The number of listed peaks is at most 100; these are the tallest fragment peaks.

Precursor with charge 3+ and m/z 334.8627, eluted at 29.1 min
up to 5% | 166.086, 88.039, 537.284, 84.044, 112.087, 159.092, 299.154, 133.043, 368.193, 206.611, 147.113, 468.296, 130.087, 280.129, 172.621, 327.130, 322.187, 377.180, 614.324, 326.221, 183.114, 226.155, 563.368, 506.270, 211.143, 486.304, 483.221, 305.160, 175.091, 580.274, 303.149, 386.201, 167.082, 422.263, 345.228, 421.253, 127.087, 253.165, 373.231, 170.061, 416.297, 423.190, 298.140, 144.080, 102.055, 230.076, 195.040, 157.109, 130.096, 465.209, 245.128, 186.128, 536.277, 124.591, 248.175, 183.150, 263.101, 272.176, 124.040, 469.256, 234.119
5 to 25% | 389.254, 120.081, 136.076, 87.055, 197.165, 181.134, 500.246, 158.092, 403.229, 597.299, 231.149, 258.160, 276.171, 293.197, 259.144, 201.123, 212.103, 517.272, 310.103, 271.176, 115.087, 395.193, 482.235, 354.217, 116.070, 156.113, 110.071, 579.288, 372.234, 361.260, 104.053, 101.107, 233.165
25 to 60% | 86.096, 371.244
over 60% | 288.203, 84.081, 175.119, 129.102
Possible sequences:
1) KFIPNDLR [0.99]
Error: +0.5 ppm
Cleavages seen: 6 of 7
Protein: Ribosomal protein RPL35 (TGRH88_064080, A0A7J6JVM3)
Residues: 132-139
Residues the ladder does not order: K1-F2
Peaks accounted for: K-17 immonium = 84.081, L/I immonium = 86.096, N immonium = 87.055, D immonium = 88.039, a1 = 101.107, R-17 immonium = 112.087, F immonium = 120.081, y1-18 = 157.109, y1-17 = 158.092, y1 = 175.119, int. IP-28 = 183.150, b3-18^2 = 186.128, int. IP = 211.143, int. PN = 212.103, int. ND = 230.076, a2 = 248.175, b2-18 = 258.160, y2-17 = 271.176, b2 = 276.171, y2 = 288.203, y5-17^2 = 299.154, int. PND = 327.130, a3 = 361.260, b3-18 = 371.244, y3-17 = 386.201, b3 = 389.254, y3 = 403.229, b4-18 = 468.296, b4 = 486.304, y4-17 = 500.246, y4 = 517.272, y5-17 = 597.299, y5 = 614.324

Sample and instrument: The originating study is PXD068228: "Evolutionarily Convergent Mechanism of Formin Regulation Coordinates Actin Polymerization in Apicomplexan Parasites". Species of origin: Toxoplasma gondii ME49. The sample: strain: ME49; extract: in-gel tryptic digest. Digested with trypsin. MS used: Orbitrap Eclipse.